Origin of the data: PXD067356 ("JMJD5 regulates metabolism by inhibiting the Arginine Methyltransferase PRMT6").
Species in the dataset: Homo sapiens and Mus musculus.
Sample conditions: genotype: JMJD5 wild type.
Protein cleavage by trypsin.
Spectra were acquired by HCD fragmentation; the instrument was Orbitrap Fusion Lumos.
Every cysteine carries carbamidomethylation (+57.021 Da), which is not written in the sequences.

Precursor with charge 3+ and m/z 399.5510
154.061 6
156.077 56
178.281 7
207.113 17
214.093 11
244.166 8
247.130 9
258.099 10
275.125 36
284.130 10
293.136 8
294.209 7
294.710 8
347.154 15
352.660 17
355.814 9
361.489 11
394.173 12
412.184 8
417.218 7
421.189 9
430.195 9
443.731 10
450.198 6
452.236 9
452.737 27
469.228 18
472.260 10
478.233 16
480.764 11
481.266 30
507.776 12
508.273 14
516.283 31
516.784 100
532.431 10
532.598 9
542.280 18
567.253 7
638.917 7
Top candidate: LKEEEHQRK (0.90)
Modifications: none; Chemical formula: C50H85N17O17; Explained intensity: 8%; Cleavages seen: 2 of 8; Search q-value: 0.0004; From protein: Centrosomal protein CEP57L1 (CEP57L1, Q8IYX8); Protein positions: 203-211; Species: Homo sapiens; Observed mass: 1195.631 Da; Stretches of unproven order: E3-K9
Peaks accounted for:
* 469.228 = y7-H2O 2+
* 478.233 = y7 2+
* 542.280 = y8 2+